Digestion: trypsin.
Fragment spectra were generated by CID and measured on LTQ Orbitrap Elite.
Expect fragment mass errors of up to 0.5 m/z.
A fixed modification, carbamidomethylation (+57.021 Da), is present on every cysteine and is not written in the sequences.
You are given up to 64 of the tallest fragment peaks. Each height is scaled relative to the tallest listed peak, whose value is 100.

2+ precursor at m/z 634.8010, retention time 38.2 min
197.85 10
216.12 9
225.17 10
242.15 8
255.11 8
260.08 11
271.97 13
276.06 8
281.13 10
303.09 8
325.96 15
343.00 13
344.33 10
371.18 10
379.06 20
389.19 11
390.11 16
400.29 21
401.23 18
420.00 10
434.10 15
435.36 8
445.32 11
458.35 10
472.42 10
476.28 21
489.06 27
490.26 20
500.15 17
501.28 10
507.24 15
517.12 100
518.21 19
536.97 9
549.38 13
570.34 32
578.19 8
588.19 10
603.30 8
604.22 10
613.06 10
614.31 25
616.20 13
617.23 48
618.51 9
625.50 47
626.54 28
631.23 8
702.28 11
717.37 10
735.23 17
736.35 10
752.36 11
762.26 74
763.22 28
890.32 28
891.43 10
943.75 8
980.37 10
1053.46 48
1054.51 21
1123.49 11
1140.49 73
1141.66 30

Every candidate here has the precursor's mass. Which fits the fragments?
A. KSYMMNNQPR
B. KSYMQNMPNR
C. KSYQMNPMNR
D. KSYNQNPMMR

Option C, KSYQMNPMNR.

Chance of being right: 0.99
Identified fragments: 420.00 (y3), 517.12 (y4), 631.23 (y5), 762.26 (y6), 890.32 (y7), 1053.46 (y8), 1140.49 (y9), 216.12 (b2), 379.06 (b3), 507.24 (b4), 752.36 (b6), 980.37 (b8), 271.97 (y2-17), 500.15 (y4-17), 489.06 (b4-18), 735.23 (b6-17), 625.50 (precursor-18(2+)), 518.21 (y4 M+1), 763.22 (y6 M+1), 891.43 (y7 M+1), 1054.51 (y8 M+1), 1141.66 (y9 M+1)